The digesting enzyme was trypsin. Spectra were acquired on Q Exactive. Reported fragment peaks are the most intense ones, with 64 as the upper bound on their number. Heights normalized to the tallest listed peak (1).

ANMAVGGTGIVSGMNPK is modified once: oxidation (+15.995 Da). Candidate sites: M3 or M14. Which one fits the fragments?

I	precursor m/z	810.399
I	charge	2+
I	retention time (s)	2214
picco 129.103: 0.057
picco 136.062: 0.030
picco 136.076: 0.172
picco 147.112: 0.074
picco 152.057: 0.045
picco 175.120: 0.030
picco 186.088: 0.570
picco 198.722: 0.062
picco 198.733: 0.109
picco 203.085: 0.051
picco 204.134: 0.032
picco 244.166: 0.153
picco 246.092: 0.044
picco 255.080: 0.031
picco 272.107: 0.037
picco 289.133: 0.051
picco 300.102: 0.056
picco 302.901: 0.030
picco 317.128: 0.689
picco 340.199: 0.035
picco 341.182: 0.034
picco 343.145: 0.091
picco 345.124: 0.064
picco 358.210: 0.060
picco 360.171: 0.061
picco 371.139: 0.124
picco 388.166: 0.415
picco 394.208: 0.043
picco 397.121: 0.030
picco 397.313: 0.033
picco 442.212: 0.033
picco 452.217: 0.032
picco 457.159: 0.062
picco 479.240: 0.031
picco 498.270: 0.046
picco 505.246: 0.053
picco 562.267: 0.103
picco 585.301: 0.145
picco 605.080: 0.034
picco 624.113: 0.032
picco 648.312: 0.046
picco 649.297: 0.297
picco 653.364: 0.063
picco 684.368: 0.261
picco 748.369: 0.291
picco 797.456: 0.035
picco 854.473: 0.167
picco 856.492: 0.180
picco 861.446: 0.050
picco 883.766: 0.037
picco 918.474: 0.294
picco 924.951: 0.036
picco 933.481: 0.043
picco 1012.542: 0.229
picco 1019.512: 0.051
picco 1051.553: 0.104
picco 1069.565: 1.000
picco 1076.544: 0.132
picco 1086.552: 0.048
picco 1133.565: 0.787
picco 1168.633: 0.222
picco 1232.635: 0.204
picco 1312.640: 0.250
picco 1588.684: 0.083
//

The modification resides on M14; written in full, ANMAVGGTGIVSGM[+15.9949]NPK. With the modification on M14 there is a fit to b3 at 317.128, b4 at 388.166 and y12 at 1133.565; with it on M3 there is not.

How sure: 0.99
What each peak is: y1-H2O at 129.103 | y1 at 147.112 | b2 at 186.088 | MA internal at 203.085 | y2 at 244.166 | NM internal at 246.092 | a3 at 289.133 | b3-NH3 at 300.102 | b3 at 317.128 | y3-H2O at 340.199 | y3-NH3 at 341.182 | y3 at 358.210 | a4 at 360.171 | b4-NH3 at 371.139 | b4 at 388.166 | y5-CH4SO at 498.270 | y4 at 505.246 | y5 at 562.267 | y6-CH4SO at 585.301 | y6 at 649.297 | y7-CH4SO at 684.368 | y7 at 748.369 | y8-CH4SO at 797.456 | y9-CH4SO at 854.473 | y8 at 861.446 | y9 at 918.474 | y11-CH4SO at 1012.542 | y12-CH4SO at 1069.565 | y11 at 1076.544 | y12 at 1133.565 | y13-CH4SO at 1168.633 | y13 at 1232.635 | b15-CH4SO at 1312.640